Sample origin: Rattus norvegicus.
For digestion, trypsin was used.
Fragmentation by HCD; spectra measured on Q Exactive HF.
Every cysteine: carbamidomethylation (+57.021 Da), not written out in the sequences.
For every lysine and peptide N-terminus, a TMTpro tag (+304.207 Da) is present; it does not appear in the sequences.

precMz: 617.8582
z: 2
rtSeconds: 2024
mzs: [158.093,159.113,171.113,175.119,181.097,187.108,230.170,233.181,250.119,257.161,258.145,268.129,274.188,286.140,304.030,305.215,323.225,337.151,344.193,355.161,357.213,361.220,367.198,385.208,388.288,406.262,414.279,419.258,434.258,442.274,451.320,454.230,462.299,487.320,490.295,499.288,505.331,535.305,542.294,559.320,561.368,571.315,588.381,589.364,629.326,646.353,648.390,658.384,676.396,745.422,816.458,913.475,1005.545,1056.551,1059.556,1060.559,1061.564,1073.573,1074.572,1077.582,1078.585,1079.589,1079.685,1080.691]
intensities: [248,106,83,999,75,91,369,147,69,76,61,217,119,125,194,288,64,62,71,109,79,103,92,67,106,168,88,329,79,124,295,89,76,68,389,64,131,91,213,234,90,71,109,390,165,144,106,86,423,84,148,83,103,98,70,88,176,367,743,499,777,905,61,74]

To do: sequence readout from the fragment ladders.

The precursor at m/z 617.8582 with charge 2+ has a neutral mass of 1233.702 Da.

Here is the y series, read from the C-terminus and starting from water plus a proton (19.018):
y1 175.119: +156.101 = R
y2 274.188: +99.069 = V
y3 361.220: +87.032 = S
y5 559.320: +198.100 = maybe P + T; order not shown
y6 646.353: +87.033 = S
y7 745.422: +99.069 = V
y8 816.458: +71.036 = A
From the last y ion to the intact peptide (MH+): 418.25 = N with the terminal +304.21

We read the b series from the N-terminus, starting from a proton (1.007):
b1 419.258: +418.251 = N with the terminal +304.21
b2 490.295: +71.037 = A
b3 589.364: +99.069 = V
b4 676.396: +87.032 = S

These singly charged ions give only part of the sequence: NAVS[198.100 Da]SVR.

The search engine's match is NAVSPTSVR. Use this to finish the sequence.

Gap 198.100 -> PT (198.100)
Peptide mass: 1233.700 Da (calculated).

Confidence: 99%
Annotated peaks: 158.093: y1-NH3; 175.119: y1; 257.161: y2-NH3; 258.145: int(AVS); 268.129: int(SPT-H2O); 274.188: y2; 286.140: int(SPT); 305.215: tag ion; 344.193: y3-NH3; 361.220: y3; 385.208: int(VSPT); 419.258: b1; 462.299: a2; 490.295: b2; 542.294: y5-NH3; 559.320: y5; 561.368: a3; 589.364: b3; 629.326: y6-NH3; 646.353: y6; 658.384: b4-H2O; 676.396: b4; 745.422: y7; 816.458: y8